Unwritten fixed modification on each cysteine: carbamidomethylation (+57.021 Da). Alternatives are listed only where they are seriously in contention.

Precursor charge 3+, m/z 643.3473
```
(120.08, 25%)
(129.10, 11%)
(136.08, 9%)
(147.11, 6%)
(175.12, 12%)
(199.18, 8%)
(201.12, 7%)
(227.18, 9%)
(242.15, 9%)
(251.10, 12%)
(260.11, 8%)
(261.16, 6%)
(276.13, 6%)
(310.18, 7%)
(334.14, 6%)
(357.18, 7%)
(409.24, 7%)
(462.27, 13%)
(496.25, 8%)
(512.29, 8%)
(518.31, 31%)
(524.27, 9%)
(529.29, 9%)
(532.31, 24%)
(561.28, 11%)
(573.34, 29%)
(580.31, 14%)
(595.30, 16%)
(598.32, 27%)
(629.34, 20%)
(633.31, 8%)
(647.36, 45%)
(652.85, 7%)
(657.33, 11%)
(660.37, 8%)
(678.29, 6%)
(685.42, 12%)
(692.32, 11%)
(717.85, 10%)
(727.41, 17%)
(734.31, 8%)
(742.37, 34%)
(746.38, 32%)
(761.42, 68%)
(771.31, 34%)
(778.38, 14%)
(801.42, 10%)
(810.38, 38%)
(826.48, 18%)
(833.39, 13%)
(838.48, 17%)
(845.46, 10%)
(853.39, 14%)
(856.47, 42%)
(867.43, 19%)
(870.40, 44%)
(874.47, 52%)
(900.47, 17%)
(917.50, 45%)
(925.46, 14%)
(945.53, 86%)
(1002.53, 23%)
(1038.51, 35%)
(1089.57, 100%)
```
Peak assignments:
y1 175.12
y4 518.31
y5 647.36
y7 874.47
y8 945.53
y9 1002.53
y10 1089.57
y16^2 900.47
b2 242.15
b5 598.32
y5-18 629.34
y7-18 856.47
y14-18^2 778.38
b5-18 580.31
int IDQ 357.18
What it could be:
1) QIIDQIQSGANLEVIMR (secure, 99%)
Modified residues: none; Theoretical neutral mass: 1927.0197 Da; Precursor mass error: +0.2 ppm; Share of listed intensity explained: 39%; Protein: Uncharacterized protein (PPAR00522_LOCUS11333, A0A7S0YKC6); Measured neutral mass: 1927.020 Da

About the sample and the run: The biological material was derived from Polytomella sp. SAG 198.80. Conditions of this sample: strain: SAG 198.80; material: cells; medium: HBP medium with butyrate (1 gC/L); time: exponential growth phase. Proteins were subjected to digestion with trypsin. The experiment used Q Exactive HF as its mass spectrometer.